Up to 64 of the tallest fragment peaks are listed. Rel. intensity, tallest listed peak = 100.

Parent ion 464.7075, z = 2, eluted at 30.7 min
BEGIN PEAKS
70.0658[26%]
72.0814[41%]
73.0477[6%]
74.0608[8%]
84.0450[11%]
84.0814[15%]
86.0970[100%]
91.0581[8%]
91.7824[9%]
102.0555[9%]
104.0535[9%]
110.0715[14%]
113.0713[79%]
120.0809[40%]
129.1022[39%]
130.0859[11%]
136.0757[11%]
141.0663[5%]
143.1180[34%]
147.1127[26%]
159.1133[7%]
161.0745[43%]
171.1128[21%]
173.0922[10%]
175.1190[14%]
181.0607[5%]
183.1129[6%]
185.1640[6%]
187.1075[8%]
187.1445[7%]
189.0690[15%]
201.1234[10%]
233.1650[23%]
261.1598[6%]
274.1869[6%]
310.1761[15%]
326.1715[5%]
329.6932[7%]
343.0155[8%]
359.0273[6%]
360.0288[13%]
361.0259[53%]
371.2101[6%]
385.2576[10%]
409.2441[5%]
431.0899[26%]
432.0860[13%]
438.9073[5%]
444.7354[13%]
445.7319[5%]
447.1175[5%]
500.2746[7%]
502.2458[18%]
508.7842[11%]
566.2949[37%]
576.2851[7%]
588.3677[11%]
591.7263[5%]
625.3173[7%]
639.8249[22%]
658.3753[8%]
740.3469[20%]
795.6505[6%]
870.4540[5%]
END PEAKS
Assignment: GMDSEVYK
Conf.: 0.99
Mods: none
Molecular formula: C39H61N9O15S
Precursor mass error: -0.4 ppm
Backbone bonds with an ion: 5 of 7
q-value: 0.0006
Taxon: Mus musculus
Precursor neutral mass: 927.400 Da
Residues whose order the peaks leave open: G1-M2, S4-E5
Fragment assignments: a2 = 161.0745, immonium V = 72.0814, y1-H2O = 129.1022, y1 = 147.1127, y6 = 740.3469, b2 = 189.0690, y2 = 310.1761, immonium K-NH3 = 84.0814, immonium E-H2O = 84.0450, immonium Y = 136.0757, y1-NH3 = 130.0859, immonium M = 104.0535, immonium E = 102.0555, y5 = 625.3173, y3 = 409.2441

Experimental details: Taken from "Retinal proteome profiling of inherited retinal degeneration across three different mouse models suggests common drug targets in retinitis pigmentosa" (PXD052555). Sample origin: Mus musculus. Recorded for this sample: material: retina; genotype: wild type; health: healthy; time: postnatal day 38; setting: dark rearing to postnatal day 28, then cyclic light rearing for 9 days; sex: male. The protease here was trypsin. Instrument and fragmentation method: Q Exactive, HCD.